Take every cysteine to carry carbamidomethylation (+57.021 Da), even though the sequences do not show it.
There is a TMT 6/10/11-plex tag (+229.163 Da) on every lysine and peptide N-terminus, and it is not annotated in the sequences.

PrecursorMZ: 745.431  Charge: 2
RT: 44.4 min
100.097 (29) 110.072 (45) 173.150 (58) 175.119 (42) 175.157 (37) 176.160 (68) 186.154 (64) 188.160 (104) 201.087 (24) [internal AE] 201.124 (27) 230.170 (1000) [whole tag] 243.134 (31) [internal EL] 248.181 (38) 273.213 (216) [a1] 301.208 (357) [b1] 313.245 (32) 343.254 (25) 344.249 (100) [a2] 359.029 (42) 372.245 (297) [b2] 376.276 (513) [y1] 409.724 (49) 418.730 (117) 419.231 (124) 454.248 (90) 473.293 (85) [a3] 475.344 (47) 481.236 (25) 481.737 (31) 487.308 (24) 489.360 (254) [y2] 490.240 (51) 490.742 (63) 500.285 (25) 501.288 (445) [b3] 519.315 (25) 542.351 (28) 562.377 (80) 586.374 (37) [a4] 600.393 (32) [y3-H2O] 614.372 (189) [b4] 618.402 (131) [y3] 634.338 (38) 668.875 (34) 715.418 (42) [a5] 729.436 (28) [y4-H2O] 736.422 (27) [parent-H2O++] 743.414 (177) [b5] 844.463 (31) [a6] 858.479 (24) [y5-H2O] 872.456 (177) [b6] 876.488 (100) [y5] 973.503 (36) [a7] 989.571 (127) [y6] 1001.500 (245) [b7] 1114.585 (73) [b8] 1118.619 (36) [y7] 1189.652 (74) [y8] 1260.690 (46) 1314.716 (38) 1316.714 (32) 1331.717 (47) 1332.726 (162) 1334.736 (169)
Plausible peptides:
1. AAELEEELK, probability 0.99
Explained intensity: 71%; Protein: Protein phosphatase 1 regulatory subunit 12C (Ppp1r12c, Q3UMT1); Position in protein: 746-754

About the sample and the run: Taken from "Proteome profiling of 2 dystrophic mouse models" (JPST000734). The specimen is from Mus musculus. Proteolysis was carried out with trypsin. Instrument used: Q Exactive. Fragmentation used: HCD.